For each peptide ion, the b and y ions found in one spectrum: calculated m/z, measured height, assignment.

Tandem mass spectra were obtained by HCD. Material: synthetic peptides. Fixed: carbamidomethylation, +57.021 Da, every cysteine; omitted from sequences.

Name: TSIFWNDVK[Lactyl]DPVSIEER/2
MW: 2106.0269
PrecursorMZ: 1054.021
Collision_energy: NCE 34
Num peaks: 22
175.12 12 y1
189.09 4 b2
302.17 14 b3
304.16 13 y2
433.20 11 y3
449.24 5 b4
546.29 6 y4
633.32 20 y5
635.32 4 b5
732.39 2 y6
749.36 2 b6
829.44 100 y7
864.39 2 b7
944.47 22 y8
1144.58 32 y9
1243.65 17 y10
1278.60 1 b10
1358.68 15 y11
1472.72 25 y12
1474.72 6 b12
1658.80 10 y13
1805.87 3 y14

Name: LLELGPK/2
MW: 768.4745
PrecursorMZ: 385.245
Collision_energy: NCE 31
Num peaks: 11
147.11 5 y1
227.18 21 b2
244.17 17 y2
301.19 26 y3
328.70 2 y6^2+
356.22 3 b3
414.27 20 y4
469.30 1 b4
543.31 100 y5
623.38 1 b6
656.40 68 y6

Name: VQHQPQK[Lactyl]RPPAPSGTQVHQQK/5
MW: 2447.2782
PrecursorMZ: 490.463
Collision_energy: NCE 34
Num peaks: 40
138.09 3 y2^2+
147.11 22 y1
228.13 17 b2
247.13 5 b4^2+
270.65 21 y4^2+
275.17 17 y2
320.18 4 y5^2+
358.86 34 b8^3+
359.69 8 b6^2+
365.19 56 b3
370.53 73 y10^3+
384.21 4 y6^2+
391.22 19 b9^3+
403.23 29 y3
434.74 7 y7^2+
447.25 5 b11^3+
463.25 27 y8^2+
493.25 58 b4
506.76 67 y9^2+
537.79 58 b8^2+
540.29 91 y4
555.29 100 y10^2+
561.30 8 b15^3+
577.65 5 y15^3+
586.32 27 b9^2+
603.98 7 b16^3+
634.85 5 b10^2+
639.36 45 y5
652.69 44 y17^3+
670.37 59 b11^2+
687.86 14 y13^2+
767.42 25 y6
790.92 7 b14^2+
841.44 5 b15^2+
868.46 11 y7
918.48 5 b7
925.48 19 y8
930.00 7 y16^2+
1012.52 31 y9
1109.57 11 y10

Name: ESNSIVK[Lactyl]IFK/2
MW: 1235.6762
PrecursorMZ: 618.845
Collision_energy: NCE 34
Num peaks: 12
147.11 23 y1
217.08 9 b2
294.18 43 y2
353.73 1 y5^2+
407.27 35 y3
418.16 3 b4
607.38 56 y4
706.45 100 y5
819.53 32 y6
906.57 29 y7
1020.61 14 y8
1107.64 3 y9

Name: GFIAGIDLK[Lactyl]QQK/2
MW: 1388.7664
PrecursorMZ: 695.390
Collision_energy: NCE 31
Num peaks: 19
147.11 32 y1
205.10 84 b2
275.17 13 y2
318.18 96 b3
389.22 12 b4
403.23 30 y3
446.24 13 b5
494.28 6 b9^2+
558.31 1 b10^2+
559.32 7 b6
603.35 37 y4
622.34 1 b11^2+
674.35 2 b7
716.43 28 y5
831.46 71 y6
944.54 28 y7
1001.56 100 y8
1072.60 86 y9
1185.68 6 y10

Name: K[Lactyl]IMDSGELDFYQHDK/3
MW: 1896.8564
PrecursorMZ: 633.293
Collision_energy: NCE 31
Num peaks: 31
147.11 100 y1
262.14 49 y2
314.21 56 b2
324.16 3 b5^2+
345.66 1 y5^2+
399.20 75 y3
419.20 29 y6^2+
445.25 14 b3
476.71 26 y7^2+
527.26 23 y4
533.25 32 y8^2+
560.27 20 b4
647.31 17 b5
669.80 13 y11^2+
686.31 5 b11^2+
690.32 50 y5
704.33 18 b6
727.32 26 y12^2+
750.34 2 b12^2+
792.84 8 y13^2+
833.37 35 b7
837.39 58 y6
946.46 2 b8
952.42 80 y7
1061.48 6 b9
1065.50 32 y8
1194.54 14 y9
1208.55 1 b10
1251.56 12 y10
1338.60 5 y11
1453.62 3 y12

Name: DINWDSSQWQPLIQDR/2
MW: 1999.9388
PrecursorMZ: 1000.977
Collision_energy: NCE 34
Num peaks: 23
175.12 28 y1
229.12 20 b2
290.15 8 y2
343.16 25 b3
418.20 31 y3
529.24 6 b4
531.29 14 y4
644.27 3 b5
644.37 4 y5
731.30 2 b6
741.43 100 y6
818.33 1 b7
869.48 19 y7
946.39 1 b8
1055.56 31 y8
1132.47 2 b9
1183.62 10 y9
1260.53 1 b10
1270.65 13 y10
1357.69 22 y11
1472.71 22 y12
1658.79 4 y13
1772.84 1 y14

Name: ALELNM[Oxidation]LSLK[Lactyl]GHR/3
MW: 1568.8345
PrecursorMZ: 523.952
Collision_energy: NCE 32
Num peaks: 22
175.12 91 y1
185.13 100 b2
312.18 25 y2
314.17 33 b3
341.70 3 y5^2+
369.20 66 y3
385.22 7 y6^2+
515.28 25 y8^2+
541.30 19 b5
569.32 35 y4
572.30 52 y9^2+
601.33 1 b10^2+
628.84 30 y10^2+
682.40 42 y5
693.36 37 y11^2+
698.37 25 b12^2+
749.91 7 y12^2+
769.43 94 y6
882.52 39 y7
888.45 2 b8
1029.55 10 y8
1143.59 1 y9

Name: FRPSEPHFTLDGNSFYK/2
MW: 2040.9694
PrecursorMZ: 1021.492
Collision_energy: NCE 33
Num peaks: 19
147.11 82 y1
304.18 65 b2
310.18 90 y2
457.24 19 y3
499.75 31 b8^2+
544.28 39 y4
617.30 100 b5
664.33 22 b11^2+
664.82 57 y11^2+
714.36 27 b6
715.34 62 y6
749.86 21 b13^2+
793.37 17 b14^2+
851.42 47 b7
943.45 20 y8
998.48 34 b8
1044.50 31 y9
1327.64 62 b11
1328.63 98 y11

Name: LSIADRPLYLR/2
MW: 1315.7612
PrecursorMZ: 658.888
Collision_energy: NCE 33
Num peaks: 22
175.12 51 y1
201.12 18 b2
288.20 5 y2
314.21 6 b3
331.21 7 y5^2+
385.24 2 b4
409.26 100 y6^2+
451.27 4 y3
466.77 3 y7^2+
500.27 2 b5
502.29 1 y8^2+
515.29 2 b9^2+
558.83 5 y9^2+
602.35 6 y10^2+
656.37 12 b6
661.40 34 y5
753.43 2 b7
817.50 2 y6
866.51 6 b8
1029.57 13 b9
1116.65 2 y9
1142.66 20 b10

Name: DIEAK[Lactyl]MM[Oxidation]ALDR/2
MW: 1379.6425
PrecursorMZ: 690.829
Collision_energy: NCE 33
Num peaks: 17
175.12 43 y1
229.12 75 b2
290.15 25 y2
358.16 42 b3
376.68 2 y6^2+
403.23 19 y3
429.20 14 b4
474.27 45 y4
476.73 13 y7^2+
512.25 3 y8^2+
621.30 51 y5
629.31 8 b5
752.34 100 y6
760.35 2 b6
952.46 49 y7
1023.50 64 y8
1152.54 44 y9

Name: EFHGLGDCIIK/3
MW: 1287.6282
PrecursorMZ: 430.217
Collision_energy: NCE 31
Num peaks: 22
147.11 100 y1
187.14 2 y3^2+
260.20 59 y2
267.16 3 y4^2+
277.12 1 b2
292.64 1 b5^2+
324.67 3 y5^2+
373.28 19 y3
378.67 3 b7^2+
414.18 5 b3
471.20 5 b4
506.77 3 y9^2+
533.31 33 y4
580.30 3 y10^2+
584.28 1 b5
641.30 1 b6
648.34 21 y5
705.36 27 y6
756.33 6 b7
875.47 3 y8
916.36 4 b8
1029.45 1 b9